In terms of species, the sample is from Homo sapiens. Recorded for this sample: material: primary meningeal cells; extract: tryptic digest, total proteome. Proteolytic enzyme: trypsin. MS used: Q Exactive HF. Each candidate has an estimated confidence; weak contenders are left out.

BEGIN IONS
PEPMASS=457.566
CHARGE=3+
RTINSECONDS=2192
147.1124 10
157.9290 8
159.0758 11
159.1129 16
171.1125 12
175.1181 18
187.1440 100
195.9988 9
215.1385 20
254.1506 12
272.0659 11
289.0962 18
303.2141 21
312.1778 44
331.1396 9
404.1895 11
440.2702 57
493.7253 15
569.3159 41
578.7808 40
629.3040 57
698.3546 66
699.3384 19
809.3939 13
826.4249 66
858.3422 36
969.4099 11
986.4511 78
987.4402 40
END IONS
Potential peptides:
* ITGLC[Carbamidomethyl]QEEHRK | almost certain, 99%
PTMs: carbamidomethylation on C5 | Theoretical neutral mass: 1369.6772 Da | Cleavages seen: 9 of 10 | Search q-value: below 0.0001 | Source protein: Large ribosomal subunit protein mL66 (MRPS18A, Q9NVS2) | Residues: 104-114 | Taxon: Homo sapiens | Observed mass: 1369.676 Da
Peak labels: 147.1124 y1; 303.2141 y2; 440.2702 y3; 569.3159 y4; 698.3546 y5; 826.4249 y6; 986.4511 y7; 493.7253 y7(2+); 578.7808 y9(2+); 629.3040 y10(2+); 215.1385 b2; 809.3939 y6-17; 969.4099 y7-17; 254.1506 b3-18; 187.1440 a2; 159.0758 TG internal; 171.1125 GL internal; 289.0962 C[Carbamidomethyl]Q internal